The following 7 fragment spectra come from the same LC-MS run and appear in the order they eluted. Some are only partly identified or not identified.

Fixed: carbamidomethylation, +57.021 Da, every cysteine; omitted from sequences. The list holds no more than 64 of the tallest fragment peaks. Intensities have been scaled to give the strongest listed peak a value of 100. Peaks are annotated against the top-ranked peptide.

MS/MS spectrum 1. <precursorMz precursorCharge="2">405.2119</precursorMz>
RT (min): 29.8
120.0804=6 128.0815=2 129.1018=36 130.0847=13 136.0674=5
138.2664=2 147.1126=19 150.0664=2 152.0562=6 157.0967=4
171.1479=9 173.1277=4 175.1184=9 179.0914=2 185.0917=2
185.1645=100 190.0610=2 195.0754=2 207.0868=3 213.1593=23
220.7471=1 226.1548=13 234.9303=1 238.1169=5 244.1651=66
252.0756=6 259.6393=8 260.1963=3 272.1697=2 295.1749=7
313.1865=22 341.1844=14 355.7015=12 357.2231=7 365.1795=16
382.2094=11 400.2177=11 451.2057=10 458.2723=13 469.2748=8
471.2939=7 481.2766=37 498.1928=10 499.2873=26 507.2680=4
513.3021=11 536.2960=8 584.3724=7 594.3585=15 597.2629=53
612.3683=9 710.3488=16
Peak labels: y1 = 147.1126; y2 = 244.1651; y4 = 498.1928; y5 = 597.2629; y6 = 710.3488; b2 = 213.1593; y1-H2O = 129.1018; y1-NH3 = 130.0847; y2-H2O = 226.1548; y3-H3PO4 = 313.1865; y4-H3PO4 = 400.2177; y5-H3PO4 = 499.2873; y6-H3PO4 = 612.3683; a2 = 185.1645
Sequence: VIVSS[Phospho]PK, 0.95
Precursor mass error: -0.4 ppm | Source protein: Zinc finger protein 638 (ZNF638, Q14966) | Organism: Homo sapiens

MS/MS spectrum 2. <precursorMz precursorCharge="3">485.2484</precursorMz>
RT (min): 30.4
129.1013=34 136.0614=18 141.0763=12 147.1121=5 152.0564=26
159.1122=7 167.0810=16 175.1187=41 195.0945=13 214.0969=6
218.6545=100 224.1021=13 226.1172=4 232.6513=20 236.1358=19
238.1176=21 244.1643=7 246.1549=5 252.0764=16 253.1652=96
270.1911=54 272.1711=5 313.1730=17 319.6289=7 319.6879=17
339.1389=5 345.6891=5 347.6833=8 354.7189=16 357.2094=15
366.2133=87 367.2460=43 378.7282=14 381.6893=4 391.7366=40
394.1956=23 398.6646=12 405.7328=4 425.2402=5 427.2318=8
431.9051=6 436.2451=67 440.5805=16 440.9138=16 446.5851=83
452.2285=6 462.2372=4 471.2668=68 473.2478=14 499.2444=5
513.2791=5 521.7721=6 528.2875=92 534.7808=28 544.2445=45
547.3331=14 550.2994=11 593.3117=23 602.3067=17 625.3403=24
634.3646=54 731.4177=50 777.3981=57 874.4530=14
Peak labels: y1 = 175.1187; y2 = 246.1549; y4 = 471.2668; y4++ = 236.1358; y5 = 528.2875; y6 = 625.3403; y6++ = 313.1730; y10++ = 544.2445; b2 = 270.1911; b3 = 367.2460; b4++ = 232.6513; y7-H3PO4++ = 347.6833; b2-NH3 = 253.1652; b5-H2O++ = 272.1711; b7-H3PO4 = 731.4177; b7-H3PO4++ = 366.2133; int. PQ = 226.1172
Sequence: LRPPPTS[Phospho]PGPQAR, 0.85; else LRPPPT[Phospho]SPGPQAR, 0.15
Precursor mass error: -0.3 ppm | Source protein: TSC22 domain family protein 4 (TSC22D4, Q9Y3Q8) | Organism: Homo sapiens

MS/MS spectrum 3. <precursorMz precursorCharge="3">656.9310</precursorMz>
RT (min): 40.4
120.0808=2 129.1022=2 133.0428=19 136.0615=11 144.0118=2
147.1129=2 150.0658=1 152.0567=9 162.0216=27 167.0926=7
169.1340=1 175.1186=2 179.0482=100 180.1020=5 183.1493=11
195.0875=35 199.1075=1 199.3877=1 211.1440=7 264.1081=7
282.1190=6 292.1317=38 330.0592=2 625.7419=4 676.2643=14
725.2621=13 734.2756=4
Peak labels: y1 = 179.0482; y2 = 292.1317; b2 = 195.0875; b3 = 282.1190; b3-H2O = 264.1081; b13-H2O++ = 725.2621; a2 = 167.0926; int. PI-CO = 183.1493; int. PI = 211.1440; immonium C(cam) = 133.0428
Sequence: GHSTGYESDNHTT[Phospho]PILC, 0.45; else GHSTGY[Phospho]ESDNHTTPILC, 0.15; else GHSTGYES[Phospho]DNHTTPILC, 0.10; else GHSTGYESDNHT[Phospho]TPILC, 0.10

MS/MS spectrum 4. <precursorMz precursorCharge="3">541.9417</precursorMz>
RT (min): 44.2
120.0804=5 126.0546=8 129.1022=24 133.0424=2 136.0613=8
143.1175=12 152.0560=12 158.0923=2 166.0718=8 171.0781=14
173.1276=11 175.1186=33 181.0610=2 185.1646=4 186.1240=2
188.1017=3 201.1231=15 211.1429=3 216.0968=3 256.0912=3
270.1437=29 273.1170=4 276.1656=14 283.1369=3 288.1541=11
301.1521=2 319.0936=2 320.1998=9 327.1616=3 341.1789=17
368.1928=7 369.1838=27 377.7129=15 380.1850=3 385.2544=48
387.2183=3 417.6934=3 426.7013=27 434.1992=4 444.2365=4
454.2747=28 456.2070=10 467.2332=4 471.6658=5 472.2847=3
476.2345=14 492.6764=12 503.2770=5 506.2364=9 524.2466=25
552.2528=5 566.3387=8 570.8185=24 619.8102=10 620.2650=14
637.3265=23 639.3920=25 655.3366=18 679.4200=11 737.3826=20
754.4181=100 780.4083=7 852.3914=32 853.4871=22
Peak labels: y1 = 175.1186; y3 = 385.2544; y4 = 472.2847; y11++ = 619.8102; b2 = 216.0968; b3 = 273.1170; b8 = 852.3914; y1-NH3 = 158.0923; y4-H2O = 454.2747; y6-H2O = 639.3920; y6-H2O++ = 320.1998; y7-H2O++ = 377.7129; y8-H2O = 853.4871; y11-H3PO4++ = 570.8185; b3-NH3 = 256.0912; b4-H2O = 368.1928; b7-H3PO4 = 655.3366; b8-H3PO4 = 754.4181; a2 = 188.1017; int. SL-CO = 173.1276; int. GK = 186.1240; int. SL = 201.1231; int. PI = 211.1429; int. N[Deamidated]GK = 301.1521
Sequence: QSGLS[Phospho]SLVN[Deamidated]GKSPIR, 0.40

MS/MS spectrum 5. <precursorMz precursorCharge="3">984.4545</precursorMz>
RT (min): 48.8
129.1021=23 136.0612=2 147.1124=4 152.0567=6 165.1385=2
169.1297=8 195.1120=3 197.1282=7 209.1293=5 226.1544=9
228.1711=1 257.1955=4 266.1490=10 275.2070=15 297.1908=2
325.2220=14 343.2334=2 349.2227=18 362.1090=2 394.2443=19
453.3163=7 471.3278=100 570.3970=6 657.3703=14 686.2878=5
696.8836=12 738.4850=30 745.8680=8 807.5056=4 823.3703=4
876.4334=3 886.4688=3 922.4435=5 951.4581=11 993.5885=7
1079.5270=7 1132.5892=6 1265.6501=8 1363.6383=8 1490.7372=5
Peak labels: y1 = 147.1124; y2 = 275.2070; y4 = 471.3278; y5 = 570.3970; y7 = 738.4850; y13 = 1490.7372; y13++ = 745.8680; b2 = 226.1544; b4 = 394.2443; b10 = 1079.5270; y1-H2O = 129.1021; y2-H2O = 257.1955; y4-H2O = 453.3163; y8-H3PO4 = 807.5056; y9-H3PO4 = 993.5885; y13-H3PO4++ = 696.8836; b2-NH3 = 209.1293; b7-H3PO4 = 657.3703; b13-H3PO4 = 1363.6383; int. PP = 195.1120; int. PV = 197.1282; int. VK = 228.1711; int. PPA = 266.1490; int. PVK = 325.2220; int. PPS[Phospho] = 362.1090; int. PPS[Phospho]PVQ = 686.2878
Sequence: KPPAPPS[Phospho]PVQSQS[Phospho]PSTNWS[Phospho]PAVPVKK, 0.85; else KPPAPPS[Phospho]PVQS[Phospho]QSPSTNWS[Phospho]PAVPVKK, 0.15
Precursor mass error: -0.5 ppm | Source protein: Serine/arginine repetitive matrix protein 1 (SRRM1, Q8IYB3) | Organism: Homo sapiens

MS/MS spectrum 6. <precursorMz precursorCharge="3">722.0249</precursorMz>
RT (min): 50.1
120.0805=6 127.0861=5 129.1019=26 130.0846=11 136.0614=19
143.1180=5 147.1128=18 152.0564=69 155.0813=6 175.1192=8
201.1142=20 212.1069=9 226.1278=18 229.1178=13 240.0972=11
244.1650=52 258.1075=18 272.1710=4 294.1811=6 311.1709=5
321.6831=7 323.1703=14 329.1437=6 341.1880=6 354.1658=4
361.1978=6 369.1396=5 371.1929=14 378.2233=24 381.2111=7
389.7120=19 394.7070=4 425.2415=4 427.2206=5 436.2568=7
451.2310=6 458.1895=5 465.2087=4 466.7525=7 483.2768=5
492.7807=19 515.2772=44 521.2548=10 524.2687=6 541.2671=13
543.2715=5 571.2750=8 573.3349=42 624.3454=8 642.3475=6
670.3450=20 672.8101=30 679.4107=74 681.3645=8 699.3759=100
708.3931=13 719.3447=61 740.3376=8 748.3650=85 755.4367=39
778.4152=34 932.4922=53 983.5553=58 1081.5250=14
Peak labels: no assignments
Sequence: no confident match

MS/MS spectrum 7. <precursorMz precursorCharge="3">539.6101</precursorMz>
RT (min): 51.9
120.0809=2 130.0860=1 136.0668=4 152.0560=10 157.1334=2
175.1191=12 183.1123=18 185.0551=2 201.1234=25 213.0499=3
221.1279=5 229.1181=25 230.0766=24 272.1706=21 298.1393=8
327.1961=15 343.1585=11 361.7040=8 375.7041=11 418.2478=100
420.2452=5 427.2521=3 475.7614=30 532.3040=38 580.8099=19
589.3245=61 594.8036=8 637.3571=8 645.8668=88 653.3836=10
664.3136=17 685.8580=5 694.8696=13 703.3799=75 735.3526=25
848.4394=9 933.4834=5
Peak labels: y1 = 175.1191; y2 = 272.1706; y5 = 653.3836; y5++ = 327.1961; b2 = 229.1181; y6-H3PO4++ = 361.7040; y7-H3PO4++ = 418.2478; y8-H3PO4++ = 475.7614; y9-H3PO4++ = 532.3040; y10-H3PO4++ = 589.3245; y11-H3PO4++ = 645.8668; y11-H2O++ = 685.8580; y12-H3PO4++ = 703.3799; a2 = 201.1234; int. DLN = 343.1585
Sequence: IDLNLDIS[Phospho]PQRPR, 0.99
Precursor mass error: +0.1 ppm | Source protein: Dual specificity mitogen-activated protein kinase kinase 7 (MAP2K7, O14733) | Organism: Homo sapiens

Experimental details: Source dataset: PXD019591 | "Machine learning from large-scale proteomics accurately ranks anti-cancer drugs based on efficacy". Sample: Homo sapiens. Sample conditions: material: cancer cell line. For digestion, trypsin was used. Spectrometer: Q Exactive Plus.